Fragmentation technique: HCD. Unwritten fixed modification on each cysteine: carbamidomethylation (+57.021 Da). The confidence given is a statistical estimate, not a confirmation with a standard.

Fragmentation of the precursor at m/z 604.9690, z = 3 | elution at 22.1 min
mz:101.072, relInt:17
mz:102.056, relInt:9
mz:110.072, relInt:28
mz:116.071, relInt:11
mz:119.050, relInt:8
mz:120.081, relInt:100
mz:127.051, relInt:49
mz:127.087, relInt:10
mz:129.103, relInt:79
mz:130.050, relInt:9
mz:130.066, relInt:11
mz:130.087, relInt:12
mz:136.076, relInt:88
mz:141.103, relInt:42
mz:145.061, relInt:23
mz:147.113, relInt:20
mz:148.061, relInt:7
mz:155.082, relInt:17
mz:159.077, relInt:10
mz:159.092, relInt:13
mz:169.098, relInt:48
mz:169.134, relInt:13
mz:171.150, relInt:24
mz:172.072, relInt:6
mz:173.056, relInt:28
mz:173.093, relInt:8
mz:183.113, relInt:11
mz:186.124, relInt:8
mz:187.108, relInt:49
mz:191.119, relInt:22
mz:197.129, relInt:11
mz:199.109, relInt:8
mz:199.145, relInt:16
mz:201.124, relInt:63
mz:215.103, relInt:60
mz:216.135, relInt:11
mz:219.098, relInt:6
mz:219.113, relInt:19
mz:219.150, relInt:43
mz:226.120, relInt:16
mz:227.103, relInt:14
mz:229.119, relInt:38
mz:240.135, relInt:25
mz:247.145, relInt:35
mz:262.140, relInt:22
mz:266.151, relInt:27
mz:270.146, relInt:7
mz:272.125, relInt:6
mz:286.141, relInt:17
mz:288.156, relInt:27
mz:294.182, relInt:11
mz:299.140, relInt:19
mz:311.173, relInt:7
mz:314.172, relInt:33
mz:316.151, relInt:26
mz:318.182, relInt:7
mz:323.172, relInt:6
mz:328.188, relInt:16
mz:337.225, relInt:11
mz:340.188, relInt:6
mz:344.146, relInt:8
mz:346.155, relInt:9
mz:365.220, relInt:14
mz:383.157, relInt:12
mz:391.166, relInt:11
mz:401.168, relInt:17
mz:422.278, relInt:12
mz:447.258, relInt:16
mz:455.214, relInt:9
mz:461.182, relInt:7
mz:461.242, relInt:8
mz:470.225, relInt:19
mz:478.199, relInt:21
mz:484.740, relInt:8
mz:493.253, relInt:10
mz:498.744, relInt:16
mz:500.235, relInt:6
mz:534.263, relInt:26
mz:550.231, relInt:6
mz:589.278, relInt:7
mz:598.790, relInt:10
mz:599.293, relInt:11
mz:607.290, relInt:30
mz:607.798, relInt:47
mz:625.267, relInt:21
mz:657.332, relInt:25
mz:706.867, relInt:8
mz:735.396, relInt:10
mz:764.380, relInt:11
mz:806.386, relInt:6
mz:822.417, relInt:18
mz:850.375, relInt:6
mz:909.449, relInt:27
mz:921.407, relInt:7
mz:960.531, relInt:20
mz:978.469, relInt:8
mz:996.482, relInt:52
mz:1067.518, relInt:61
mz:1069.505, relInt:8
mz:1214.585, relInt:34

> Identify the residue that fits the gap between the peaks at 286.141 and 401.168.
The distance between the peaks is 115.027, which fits the residue mass of aspartate (D), 115.027.

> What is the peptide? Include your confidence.
1) GDLDVVFASSSKCGKDK, very strong

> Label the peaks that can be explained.
120.08 immonium F
129.10 y1-H2O
1067.52 y10
996.48 y9
187.11 y3-NH3²⁺
607.80 y11²⁺
1214.59 y11
314.17 internal-DVV
607.29 y5
173.06 b2
909.45 y8
534.26 y10²⁺
657.33 y12²⁺
145.06 a2
262.14 y2
147.11 y1
822.42 y7
401.17 b4
286.14 b3
328.19 internal-LDV
447.26 y4
498.74 y9²⁺
383.16 b4-H2O
130.09 y1-NH3
599.29 y11-H2O²⁺ iso1
764.38 y14²⁺
598.79 y11-H2O²⁺
346.16 internal-KCG
706.87 y13²⁺
978.47 y9-H2O
461.24 internal-DVVF
344.15 internal-DLD
589.28 y5-H2O
318.18 internal-VFA
461.18 internal-CGKD
500.24 b5

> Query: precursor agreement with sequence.
Taking 604.9647 as the calculated m/z, the error equals +7.1 ppm.

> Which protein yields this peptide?
Cation-independent mannose-6-phosphate receptor (IGF2R, P11717), residues 2220 to 2236.